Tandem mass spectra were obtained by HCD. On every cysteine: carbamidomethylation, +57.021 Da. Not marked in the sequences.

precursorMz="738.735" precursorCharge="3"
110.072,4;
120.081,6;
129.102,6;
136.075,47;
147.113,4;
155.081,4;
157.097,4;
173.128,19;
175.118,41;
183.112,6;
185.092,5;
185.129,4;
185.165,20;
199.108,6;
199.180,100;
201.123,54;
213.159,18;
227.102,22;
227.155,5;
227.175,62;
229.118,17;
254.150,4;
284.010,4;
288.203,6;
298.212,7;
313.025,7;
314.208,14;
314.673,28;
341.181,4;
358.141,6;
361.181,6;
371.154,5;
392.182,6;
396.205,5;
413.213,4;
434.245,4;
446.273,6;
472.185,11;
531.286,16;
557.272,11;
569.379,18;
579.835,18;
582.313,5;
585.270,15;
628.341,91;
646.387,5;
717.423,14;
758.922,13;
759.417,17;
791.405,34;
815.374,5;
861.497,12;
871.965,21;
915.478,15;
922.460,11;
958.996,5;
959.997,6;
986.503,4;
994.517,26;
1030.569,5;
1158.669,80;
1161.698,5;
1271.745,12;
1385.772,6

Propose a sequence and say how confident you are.
IIASSPEMNLPTVSALRKMGV - 0.99

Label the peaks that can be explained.
434.245: y4
861.497: y8
1158.669: y11
579.835: y11++
1271.745: y12
758.922: y14++
871.965: y16++
915.478: y17++
958.996: y18++
994.517: y19++
227.175: b2
298.212: b3
157.097: y2-H2O
199.180: a2
358.141: int. PEM
472.185: int. PEMN
585.270: int. PEMNL
759.417: y14++ M+1